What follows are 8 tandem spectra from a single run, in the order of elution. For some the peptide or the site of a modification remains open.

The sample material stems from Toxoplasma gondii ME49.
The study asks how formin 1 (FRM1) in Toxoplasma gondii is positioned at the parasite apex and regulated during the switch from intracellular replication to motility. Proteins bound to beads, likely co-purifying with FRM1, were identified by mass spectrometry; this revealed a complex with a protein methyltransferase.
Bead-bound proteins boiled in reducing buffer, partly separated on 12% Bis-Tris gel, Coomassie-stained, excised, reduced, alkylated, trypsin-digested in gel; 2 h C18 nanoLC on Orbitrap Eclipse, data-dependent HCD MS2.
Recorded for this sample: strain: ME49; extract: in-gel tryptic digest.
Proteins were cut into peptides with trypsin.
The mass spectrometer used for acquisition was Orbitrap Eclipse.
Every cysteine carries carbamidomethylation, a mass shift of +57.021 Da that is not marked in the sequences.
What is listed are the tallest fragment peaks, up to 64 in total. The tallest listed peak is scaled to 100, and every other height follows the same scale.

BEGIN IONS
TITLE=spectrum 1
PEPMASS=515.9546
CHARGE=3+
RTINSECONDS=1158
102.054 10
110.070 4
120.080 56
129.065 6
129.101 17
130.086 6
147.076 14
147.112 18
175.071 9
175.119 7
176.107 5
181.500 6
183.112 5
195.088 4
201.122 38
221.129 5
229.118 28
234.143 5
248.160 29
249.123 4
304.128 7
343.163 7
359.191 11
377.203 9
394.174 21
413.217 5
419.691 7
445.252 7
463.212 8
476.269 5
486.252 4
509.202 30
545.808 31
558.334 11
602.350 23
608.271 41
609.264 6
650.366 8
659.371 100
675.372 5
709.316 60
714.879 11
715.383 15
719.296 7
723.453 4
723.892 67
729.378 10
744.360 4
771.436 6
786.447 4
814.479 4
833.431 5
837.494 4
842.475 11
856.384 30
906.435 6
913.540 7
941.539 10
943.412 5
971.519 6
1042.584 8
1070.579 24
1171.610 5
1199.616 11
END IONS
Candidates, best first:
  VENLSK[+42.0470]ASGAAVETK (prob. 0.85)
  something else (prob. 0.15)
Formula: C66H116N18O24 | From protein: Uncharacterized protein (TGME49_284620, S8FB83) | Protein's organism: Toxoplasma gondii | Neutral mass: 1544.842 Da
Matched peaks:
m/z 102.054: Imm-E
m/z 129.065: int GA
m/z 129.101: y1-H2O
m/z 130.086: y1-NH3
m/z 147.112: y1
m/z 201.122: a2
m/z 229.118: b2
m/z 248.160: y2
m/z 343.163: b3
m/z 359.191: y3-H2O
m/z 377.203: y3
m/z 476.269: y4
m/z 545.808: y11++
m/z 602.350: y12++
m/z 650.366: y13-H2O++
m/z 659.371: y13++
m/z 675.372: y7
m/z 715.383: y14-NH3++
m/z 723.892: y14++
m/z 833.431: y9
m/z 1042.584: a11
m/z 1070.579: b11

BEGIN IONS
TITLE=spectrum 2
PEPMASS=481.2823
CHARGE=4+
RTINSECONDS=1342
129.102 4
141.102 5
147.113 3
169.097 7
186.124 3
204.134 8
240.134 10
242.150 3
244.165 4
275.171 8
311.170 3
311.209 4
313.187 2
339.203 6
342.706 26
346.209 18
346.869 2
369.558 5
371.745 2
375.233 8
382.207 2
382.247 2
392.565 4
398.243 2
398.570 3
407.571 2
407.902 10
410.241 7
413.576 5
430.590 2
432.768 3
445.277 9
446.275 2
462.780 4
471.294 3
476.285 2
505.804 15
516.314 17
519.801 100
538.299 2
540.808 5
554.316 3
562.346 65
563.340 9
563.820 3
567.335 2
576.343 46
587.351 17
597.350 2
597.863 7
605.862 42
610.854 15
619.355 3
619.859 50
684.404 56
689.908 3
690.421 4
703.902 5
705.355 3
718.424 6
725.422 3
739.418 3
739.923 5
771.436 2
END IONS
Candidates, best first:
  SSPKAK[+42.0470]SPVNLSPAAVAAGK (prob. 0.50)
  SSPK[+42.0470]AKSPVNLSPAAVAAGK (prob. 0.35)
  something else (prob. 0.15)
Same sequence; the site is what is uncertain.
From protein: Uncharacterized protein (TGME49_308860, A0A125YYN9) | Protein's organism: Toxoplasma gondii | Neutral mass: 1921.100 Da
Matched peaks (best match):
m/z 129.102: y1-H2O
m/z 141.102: int PA-CO
m/z 147.113: y1
m/z 169.097: int PA
m/z 186.124: y2-H2O
m/z 204.134: y2
m/z 240.134: int PAA
m/z 242.150: int AAV
m/z 275.171: y3
m/z 311.170: int PVN
m/z 313.187: int SPK
m/z 339.203: int PAAV
m/z 342.706: y8++
m/z 346.209: y4
m/z 346.869: b10+++
m/z 382.207: b4-H2O
m/z 410.241: int PAAVA
m/z 413.576: b12+++
m/z 445.277: y5
m/z 462.780: b9++
m/z 516.314: y6
m/z 519.801: b10++
m/z 540.808: y12-NH3++
m/z 567.335: b11-H2O++
m/z 576.343: b11++
m/z 587.351: y7
m/z 610.854: b12-H2O++
m/z 619.859: b12++
m/z 684.404: y8
m/z 703.902: b14++
m/z 739.418: b15++
m/z 739.923: b15++ 13C
m/z 771.436: y9

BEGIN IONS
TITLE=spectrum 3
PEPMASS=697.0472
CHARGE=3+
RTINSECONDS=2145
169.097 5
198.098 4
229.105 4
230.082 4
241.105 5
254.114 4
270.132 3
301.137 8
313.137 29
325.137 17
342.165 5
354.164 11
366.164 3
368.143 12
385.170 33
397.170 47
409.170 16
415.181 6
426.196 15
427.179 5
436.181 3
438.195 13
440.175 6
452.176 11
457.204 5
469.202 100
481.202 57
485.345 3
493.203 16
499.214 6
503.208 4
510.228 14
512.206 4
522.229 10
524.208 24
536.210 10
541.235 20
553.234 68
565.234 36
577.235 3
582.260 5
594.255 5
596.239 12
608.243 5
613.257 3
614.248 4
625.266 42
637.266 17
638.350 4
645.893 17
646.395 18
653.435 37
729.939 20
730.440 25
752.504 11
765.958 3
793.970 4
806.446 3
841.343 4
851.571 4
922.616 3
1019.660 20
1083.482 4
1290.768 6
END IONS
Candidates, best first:
  STENAGAPAPSSPAVVPAPK[+42.0470]AK (prob. 0.35)
  something else (prob. 0.65)
Neutral mass: 2088.120 Da
Matched peaks:
m/z 485.345: y4
m/z 503.208: b5
m/z 613.257: b7-H2O
m/z 614.248: b7-NH3
m/z 645.893: y13++
m/z 646.395: y13++ 13C
m/z 653.435: y6
m/z 729.939: y15++
m/z 730.440: y15++ 13C
m/z 752.504: y7
m/z 793.970: y17++
m/z 851.571: y8
m/z 922.616: y9
m/z 1019.660: y10
m/z 1290.768: y13

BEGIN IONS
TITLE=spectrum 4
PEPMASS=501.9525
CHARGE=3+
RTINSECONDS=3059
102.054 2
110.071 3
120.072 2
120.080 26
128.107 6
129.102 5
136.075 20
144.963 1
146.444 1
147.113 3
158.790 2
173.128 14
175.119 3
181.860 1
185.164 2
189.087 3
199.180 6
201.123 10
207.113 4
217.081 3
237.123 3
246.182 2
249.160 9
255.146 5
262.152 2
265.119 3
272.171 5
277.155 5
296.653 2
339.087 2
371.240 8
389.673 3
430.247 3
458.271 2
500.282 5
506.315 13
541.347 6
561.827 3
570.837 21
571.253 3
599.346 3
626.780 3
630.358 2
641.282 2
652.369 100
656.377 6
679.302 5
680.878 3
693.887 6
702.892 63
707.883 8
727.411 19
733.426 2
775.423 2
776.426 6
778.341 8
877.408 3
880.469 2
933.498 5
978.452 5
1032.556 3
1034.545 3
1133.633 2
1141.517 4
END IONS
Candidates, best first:
  VTYEEK[+42.0470]LVEVPR (prob. 0.85)
  something else (prob. 0.15)
Formula: C69H114N16O21 | From protein: Alveolin domain containing intermediate filament IMC11 (ALV7, S8GG14) | Protein's organism: Toxoplasma gondii | Neutral mass: 1502.836 Da
Matched peaks:
m/z 102.054: Imm-E
m/z 136.075: Imm-Y
m/z 173.128: a2
m/z 175.119: y1
m/z 201.123: b2
m/z 237.123: int TY-CO
m/z 255.146: y2-NH3
m/z 265.119: int TY
m/z 272.171: y2
m/z 371.240: y3
m/z 500.282: y4
m/z 506.315: y8++
m/z 561.827: y9-H2O++
m/z 570.837: y9++
m/z 599.346: y5
m/z 652.369: y10++
m/z 693.887: y11-H2O++
m/z 702.892: y11++

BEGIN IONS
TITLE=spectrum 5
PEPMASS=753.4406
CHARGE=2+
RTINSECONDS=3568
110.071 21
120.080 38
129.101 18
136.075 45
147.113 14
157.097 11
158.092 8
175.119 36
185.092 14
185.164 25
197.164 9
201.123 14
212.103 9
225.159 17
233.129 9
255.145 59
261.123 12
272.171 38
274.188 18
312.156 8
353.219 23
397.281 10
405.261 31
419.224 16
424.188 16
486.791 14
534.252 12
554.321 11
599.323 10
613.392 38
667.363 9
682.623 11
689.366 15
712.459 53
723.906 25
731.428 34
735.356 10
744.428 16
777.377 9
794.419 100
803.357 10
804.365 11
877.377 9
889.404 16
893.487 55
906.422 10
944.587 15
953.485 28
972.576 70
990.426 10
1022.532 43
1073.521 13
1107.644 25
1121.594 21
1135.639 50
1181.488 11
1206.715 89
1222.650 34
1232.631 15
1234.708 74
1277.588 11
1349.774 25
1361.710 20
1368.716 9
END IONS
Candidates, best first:
  IK[+42.0470]TVEVPYYVPR (prob. 0.90)
Formula: C73H116N16O18 | From protein: Alveolin domain containing intermediate filament IMC3 (ALV3, A0A125YIN2) | Protein's organism: Toxoplasma gondii | Neutral mass: 1504.867 Da
Matched peaks:
m/z 136.075: Imm-Y
m/z 158.092: y1-NH3
m/z 175.119: y1
m/z 201.123: int TV
m/z 233.129: int PY-CO
m/z 255.145: y2-NH3
m/z 261.123: int PY
m/z 272.171: y2
m/z 405.261: b7++
m/z 424.188: int PYY
m/z 486.791: b8++
m/z 613.392: b5
m/z 712.459: b6
m/z 744.428: precursor-H2O++
m/z 794.419: y6
m/z 893.487: y7
m/z 944.587: a8
m/z 972.576: b8
m/z 1022.532: y8
m/z 1107.644: a9
m/z 1121.594: y9
m/z 1135.639: b9
m/z 1206.715: a10
m/z 1222.650: y10
m/z 1234.708: b10

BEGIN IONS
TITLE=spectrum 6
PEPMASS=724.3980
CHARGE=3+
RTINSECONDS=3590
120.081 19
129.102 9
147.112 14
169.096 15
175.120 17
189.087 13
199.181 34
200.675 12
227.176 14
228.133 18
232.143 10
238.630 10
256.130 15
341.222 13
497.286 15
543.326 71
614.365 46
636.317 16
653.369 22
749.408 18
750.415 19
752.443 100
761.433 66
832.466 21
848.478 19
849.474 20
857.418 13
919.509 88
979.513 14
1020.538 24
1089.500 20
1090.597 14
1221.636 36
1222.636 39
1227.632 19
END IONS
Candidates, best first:
  VARPTQVPASSSASAFAPLTGR (prob. 0.90)
Formula: C94H155N29O30 | From protein: Phosphatidylcholine-sterol O-acyltransferase, putative (TGME49_272420, S8GJB1) | Protein's organism: Toxoplasma gondii | Neutral mass: 2170.172 Da
Matched peaks:
m/z 120.081: Imm-F
m/z 169.096: int PA
m/z 175.120: y1
m/z 228.133: int QV
m/z 232.143: y2
m/z 256.130: int PAS
m/z 543.326: y5
m/z 614.365: y6
m/z 653.369: b6
m/z 752.443: b7
m/z 761.433: y7
m/z 832.466: y8
m/z 919.509: y9

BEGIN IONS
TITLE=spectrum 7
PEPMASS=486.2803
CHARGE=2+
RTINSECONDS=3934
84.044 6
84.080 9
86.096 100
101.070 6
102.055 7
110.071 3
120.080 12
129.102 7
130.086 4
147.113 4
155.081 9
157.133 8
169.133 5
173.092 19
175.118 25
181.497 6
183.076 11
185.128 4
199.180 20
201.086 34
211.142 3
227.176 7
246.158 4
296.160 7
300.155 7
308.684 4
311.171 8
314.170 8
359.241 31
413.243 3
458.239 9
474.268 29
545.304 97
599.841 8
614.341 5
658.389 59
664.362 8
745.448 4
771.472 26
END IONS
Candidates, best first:
  EALLADLAR (prob. 0.99)
Formula: C42H74N12O14 | From protein: Alpha-glucan water dikinase 1, putative (TGME49_214260, S8G4I1) | Protein's organism: Toxoplasma gondii | Neutral mass: 970.546 Da
Matched peaks:
m/z 84.044: Imm-E-H2O
m/z 86.096: Imm-L/I
m/z 102.055: a1
m/z 157.133: int AL-CO
m/z 173.092: a2
m/z 175.118: y1
m/z 183.076: b2-H2O
m/z 185.128: int AL
m/z 199.180: int LL-CO
m/z 201.086: b2
m/z 227.176: int LL
m/z 246.158: y2
m/z 296.160: b3-H2O
m/z 300.155: int LAD
m/z 314.170: b3
m/z 359.241: y3
m/z 413.243: y8-NH3++
m/z 474.268: y4
m/z 545.304: y5
m/z 658.389: y6
m/z 771.472: y7

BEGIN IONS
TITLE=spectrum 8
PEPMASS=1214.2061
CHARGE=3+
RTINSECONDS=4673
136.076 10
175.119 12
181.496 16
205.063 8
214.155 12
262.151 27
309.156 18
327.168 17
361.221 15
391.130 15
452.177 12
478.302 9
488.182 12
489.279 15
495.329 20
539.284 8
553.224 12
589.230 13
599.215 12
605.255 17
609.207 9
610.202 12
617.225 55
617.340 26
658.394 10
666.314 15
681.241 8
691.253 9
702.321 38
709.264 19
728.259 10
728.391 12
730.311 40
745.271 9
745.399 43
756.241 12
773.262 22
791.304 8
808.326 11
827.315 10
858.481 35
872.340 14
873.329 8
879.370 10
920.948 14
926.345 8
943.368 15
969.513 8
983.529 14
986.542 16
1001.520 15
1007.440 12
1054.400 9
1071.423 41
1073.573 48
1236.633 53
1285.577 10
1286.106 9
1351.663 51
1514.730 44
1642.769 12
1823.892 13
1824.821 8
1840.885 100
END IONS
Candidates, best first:
  MGSM[+31.9898]GNYVAQPEGGM[+15.9949]EIPTQYDYSQLQQQVSR (prob. 0.65)
  M[+31.9898]GSMGNYVAQPEGGM[+15.9949]EIPTQYDYSQLQQQVSR (prob. 0.20)
  something else (prob. 0.15)
Same sequence; the site is what is uncertain.
From protein: Multi-pass transmembrane protein (TGME49_219270, A0A125YRY4) | Protein's organism: Toxoplasma gondii | Neutral mass: 3639.596 Da
Matched peaks (best match):
m/z 136.076: Imm-Y
m/z 175.119: y1
m/z 205.063: int GM[+15.9949]
m/z 262.151: y2
m/z 309.156: int PTQ-H2O
m/z 327.168: int PTQ
m/z 361.221: y3
m/z 391.130: int EGGM[+15.9949]
m/z 488.182: int PEGGM[+15.9949]
m/z 489.279: y4
m/z 605.255: int PTQYD
m/z 610.202: b6
m/z 617.225: int PEGGM[+15.9949]E
m/z 617.340: y5
m/z 745.271: a7
m/z 745.399: y6
m/z 756.241: b7-NH3
m/z 773.262: b7
m/z 858.481: y7
m/z 920.948: y15++
m/z 926.345: b9-NH3
m/z 943.368: b9
m/z 969.513: y8-NH3
m/z 986.542: y8
m/z 1054.400: b10-NH3
m/z 1071.423: b10
m/z 1073.573: y9
m/z 1236.633: y10
m/z 1351.663: y11
m/z 1514.730: y12
m/z 1840.885: y15